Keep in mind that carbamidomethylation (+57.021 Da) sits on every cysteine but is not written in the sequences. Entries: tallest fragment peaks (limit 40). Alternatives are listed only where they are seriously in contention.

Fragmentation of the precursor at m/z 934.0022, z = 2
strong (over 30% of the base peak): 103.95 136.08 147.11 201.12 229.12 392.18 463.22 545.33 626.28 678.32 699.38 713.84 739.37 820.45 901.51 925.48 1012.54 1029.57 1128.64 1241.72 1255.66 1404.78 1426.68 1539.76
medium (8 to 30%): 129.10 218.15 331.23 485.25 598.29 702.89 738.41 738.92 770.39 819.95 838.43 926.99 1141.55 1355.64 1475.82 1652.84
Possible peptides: {"DLYAYLVQNNKPTSLK": 0.99}
Modifications: none
Chemical formula: C85H135N21O26
Bond coverage: 9 of 15
Protein match: Phenylalanine--tRNA ligase beta subunit (pheT, A0A6N2S8Z9)
Taxon: Bacteroides intestinalis
Observed mass: 1865.990 Da
Order taken from the database: D1-L2, N9-K11, P12-L15
Labelled peaks: 463.22 (b4); 1128.64 (y10); 136.08 (Y immonium); 392.18 (b3); 1029.57 (y9); 545.33 (y5); 1241.72 (y11); 626.28 (b5); 229.12 (b2); 147.11 (y1); 1404.78 (y12); 739.37 (b6); 901.51 (y8); 201.12 (a2); 1012.54 (y9-17); 925.48 (prec-17(2+)); 820.45 (y14(2+) iso1); 738.92 (y13(2+) iso1); 1475.82 (y13); 129.10 (y1-18); 702.89 (y12(2+)); 819.95 (y14(2+)); 738.41 (y13(2+)); 485.25 (int(QNNK)); 838.43 (b7); 598.29 (a5)

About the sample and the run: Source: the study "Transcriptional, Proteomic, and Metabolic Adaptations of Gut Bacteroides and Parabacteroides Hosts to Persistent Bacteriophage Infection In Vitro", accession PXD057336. The proteins were cleaved with trypsin. Fragmentation: HCD; instrument: Orbitrap Exploris 480.